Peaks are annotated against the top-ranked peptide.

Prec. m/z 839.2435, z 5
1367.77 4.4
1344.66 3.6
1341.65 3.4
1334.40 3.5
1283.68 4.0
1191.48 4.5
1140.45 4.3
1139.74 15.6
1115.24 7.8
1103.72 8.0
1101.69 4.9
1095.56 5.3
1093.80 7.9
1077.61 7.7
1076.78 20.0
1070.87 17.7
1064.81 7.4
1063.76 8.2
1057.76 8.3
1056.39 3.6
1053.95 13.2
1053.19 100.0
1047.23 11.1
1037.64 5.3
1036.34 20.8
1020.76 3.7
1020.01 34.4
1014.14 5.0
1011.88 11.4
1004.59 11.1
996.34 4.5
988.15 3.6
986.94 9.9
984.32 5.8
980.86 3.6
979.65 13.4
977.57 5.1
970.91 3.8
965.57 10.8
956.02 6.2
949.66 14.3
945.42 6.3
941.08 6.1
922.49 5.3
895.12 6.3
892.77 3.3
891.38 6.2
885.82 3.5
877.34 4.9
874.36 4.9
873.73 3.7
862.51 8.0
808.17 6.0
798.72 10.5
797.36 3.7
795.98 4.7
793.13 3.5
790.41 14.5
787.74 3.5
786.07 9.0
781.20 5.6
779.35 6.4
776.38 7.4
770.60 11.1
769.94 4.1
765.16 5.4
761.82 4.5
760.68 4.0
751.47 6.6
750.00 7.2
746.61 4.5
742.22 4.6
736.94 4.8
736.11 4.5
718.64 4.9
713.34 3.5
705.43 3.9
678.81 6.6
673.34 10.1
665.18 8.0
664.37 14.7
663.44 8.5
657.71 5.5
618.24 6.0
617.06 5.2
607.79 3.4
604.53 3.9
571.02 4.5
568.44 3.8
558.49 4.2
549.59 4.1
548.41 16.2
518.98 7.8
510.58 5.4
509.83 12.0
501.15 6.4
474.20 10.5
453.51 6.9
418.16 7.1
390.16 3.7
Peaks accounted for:
548.41  y5
663.44  y6
776.38  y7
1004.59  y9
1076.78  y30+++
751.47  b7
965.57  b9
1020.01  b29+++
1063.76  b30+++
1139.74  b32+++
1053.19  y29+++ or y18++
549.59  y5 isotope
Putative peptide: AVDHINTTIAPVLISSGLSVVEQEKLDNLMLDLDGTENK (prob. 0.99)
Chemical formula: C181H303N47O64S
Matched intensity: 30%
Bonds covered: 7 of 38
Organism: Bos taurus
Residues the ladder does not order: A1-T7, T8-I9, A10-L29, L31-D32, G35-K39

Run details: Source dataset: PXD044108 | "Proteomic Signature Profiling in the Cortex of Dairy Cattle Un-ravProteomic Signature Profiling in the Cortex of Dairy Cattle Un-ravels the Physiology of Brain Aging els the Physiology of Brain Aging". Source organism: Bos taurus. Digestion of the proteins employed trypsin. Mass spectrometer LTQ Orbitrap, fragmentation CID. Fragments were measured at unit resolution, so match them within 0.5 m/z.